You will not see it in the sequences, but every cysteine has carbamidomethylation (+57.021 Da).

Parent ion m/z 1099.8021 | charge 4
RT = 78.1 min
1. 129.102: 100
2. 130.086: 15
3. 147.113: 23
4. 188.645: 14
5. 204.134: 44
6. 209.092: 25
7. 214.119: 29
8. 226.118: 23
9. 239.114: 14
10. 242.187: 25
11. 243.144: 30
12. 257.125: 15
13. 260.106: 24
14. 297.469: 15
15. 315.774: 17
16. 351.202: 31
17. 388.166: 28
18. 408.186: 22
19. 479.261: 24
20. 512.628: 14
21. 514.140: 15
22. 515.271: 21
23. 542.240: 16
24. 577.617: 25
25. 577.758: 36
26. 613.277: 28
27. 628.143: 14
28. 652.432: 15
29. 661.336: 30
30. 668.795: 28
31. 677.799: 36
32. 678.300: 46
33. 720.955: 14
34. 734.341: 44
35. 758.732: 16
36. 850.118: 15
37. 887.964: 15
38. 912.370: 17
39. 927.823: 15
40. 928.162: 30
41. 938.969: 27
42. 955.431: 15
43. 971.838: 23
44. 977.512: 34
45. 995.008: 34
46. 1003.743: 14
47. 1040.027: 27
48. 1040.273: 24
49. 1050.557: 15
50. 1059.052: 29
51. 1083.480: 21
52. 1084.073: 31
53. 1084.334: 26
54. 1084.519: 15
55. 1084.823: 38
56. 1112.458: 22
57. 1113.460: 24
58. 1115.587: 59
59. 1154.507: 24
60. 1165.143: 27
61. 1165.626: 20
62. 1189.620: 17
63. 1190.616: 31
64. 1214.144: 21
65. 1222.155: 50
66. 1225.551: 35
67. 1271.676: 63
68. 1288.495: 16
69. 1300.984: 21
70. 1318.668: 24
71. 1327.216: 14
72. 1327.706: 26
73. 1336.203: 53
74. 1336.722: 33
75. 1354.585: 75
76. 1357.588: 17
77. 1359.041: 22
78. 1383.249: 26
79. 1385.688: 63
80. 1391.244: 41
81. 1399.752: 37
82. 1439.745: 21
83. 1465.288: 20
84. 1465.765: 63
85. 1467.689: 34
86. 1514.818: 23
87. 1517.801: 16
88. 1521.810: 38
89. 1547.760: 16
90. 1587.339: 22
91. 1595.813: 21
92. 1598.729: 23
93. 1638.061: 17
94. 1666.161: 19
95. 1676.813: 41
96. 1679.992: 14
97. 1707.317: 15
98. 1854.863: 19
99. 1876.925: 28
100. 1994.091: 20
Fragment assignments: y1 +K = 147.113; y2 +G = 204.134; y3 +F = 351.202; y5 +FY = 661.336; y9 = 1189.620; y10 +E = 1318.668; y16^2 = 995.008; y17^2 +K = 1059.052; y18^2 +L = 1115.587; y19^2 +V = 1165.143; y20^2 +N = 1222.155; y21^2 +V = 1271.676; y23^2 +QQ = 1399.752; y24^2 +M = 1465.288; y25^2 +L = 1521.810; y34^3 = 1300.984; b2 +KN = 243.144; b11 = 1083.480; b11^2 = 542.240; b12 +A = 1154.507; b12^2 = 577.758; b13 +A = 1225.551; b13^2 = 613.277; b14 +E = 1354.585; b14^2 = 677.799; b15 +L = 1467.689; b15^2 = 734.341; b16 +M = 1598.729; b18 +QQ = 1854.863; y1-H2O = 129.102; y1-NH3 = 130.086; y22-NH3^2 = 1327.216; y23-NH3^2 = 1391.244; b2-NH3 = 226.118; b5-NH3 = 479.261; b14-H2O^2 = 668.795; b30-NH3^2 = 1595.813; int VN = 214.119; int LK = 242.187; int QQ = 257.125; int MQ = 260.106; int MQQ = 388.166; b14^2 iso1 = 678.300; y22-NH3^2 iso1 = 1327.706
Proposed peptide: KNPGVGNGDDEAAELMQQVNVLKLTVEDLEKERDFYFGK
P(correct): 99%
Modifications: none | Calculated mass: 4395.1693 Da | Precursor error: +2.3 ppm | Backbone bonds with an ion: 20 of 38 | Species: Homo sapiens

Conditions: Organism of origin: Homo sapiens. The sample: clinical group: histologically normal; time: fetal; material: ovary; extract: basic reversed-phase peptide fractionation; method: basic reversed-phase fractionation, LTQ Orbitrap Elite; fraction: 13. Protein digestion was performed with trypsin. MS/MS fragmentation: HCD.